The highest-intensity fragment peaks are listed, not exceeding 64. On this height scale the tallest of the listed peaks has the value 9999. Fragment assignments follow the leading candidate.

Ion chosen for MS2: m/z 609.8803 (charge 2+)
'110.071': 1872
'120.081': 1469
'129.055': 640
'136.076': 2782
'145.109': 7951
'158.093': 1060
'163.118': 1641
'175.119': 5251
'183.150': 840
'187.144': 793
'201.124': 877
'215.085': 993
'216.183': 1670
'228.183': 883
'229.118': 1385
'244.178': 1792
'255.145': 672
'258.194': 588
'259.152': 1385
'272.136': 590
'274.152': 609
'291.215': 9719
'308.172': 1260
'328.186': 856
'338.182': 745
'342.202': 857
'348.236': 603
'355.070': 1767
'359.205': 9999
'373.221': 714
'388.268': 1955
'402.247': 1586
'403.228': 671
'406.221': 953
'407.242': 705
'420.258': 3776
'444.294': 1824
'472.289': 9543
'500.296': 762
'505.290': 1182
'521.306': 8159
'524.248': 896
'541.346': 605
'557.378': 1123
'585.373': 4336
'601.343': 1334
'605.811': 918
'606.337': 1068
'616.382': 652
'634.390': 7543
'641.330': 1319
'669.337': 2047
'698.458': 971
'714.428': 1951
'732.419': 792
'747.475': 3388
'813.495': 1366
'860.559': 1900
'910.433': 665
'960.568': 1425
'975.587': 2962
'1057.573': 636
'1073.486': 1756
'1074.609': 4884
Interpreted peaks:
291.215  y1 +K[iTRAQ4plex]
420.258  y2 +E
521.306  y3 +T
634.390  y4 +I
747.475  y5 +I
860.559  y6 +L
975.587  y7 +D
244.178  b1 +[iTRAQ4plex]-V
359.205  b2 +D
472.289  b3 +L
585.373  b4 +I
698.458  b5 +I
402.247  y2-18
403.228  y2-17
616.382  y4-18
216.183  a1
444.294  a3
557.378  a4
201.124  int. DL-28
229.118  int. DL
342.202  int. DLI
145.109  cleaved tag
Leading candidate: [iTRAQ4plex]-VDLIITEK[iTRAQ4plex] [very high, 99%]
Modified residues: an iTRAQ 4-plex tag on the N-terminus and an iTRAQ 4-plex tag on K8; Monoisotopic mass: 1217.7475 Da; Bonds covered: 7 of 7; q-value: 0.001; Observed mass: 1217.746 Da; Residues the ladder does not order: none

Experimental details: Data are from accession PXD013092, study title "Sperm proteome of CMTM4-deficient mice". In terms of species, the sample is from Mus musculus. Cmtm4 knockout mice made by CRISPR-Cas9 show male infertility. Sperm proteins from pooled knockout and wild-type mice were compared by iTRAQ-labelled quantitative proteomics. The peptides result from digestion with trypsin. Source instrument: Q Exactive.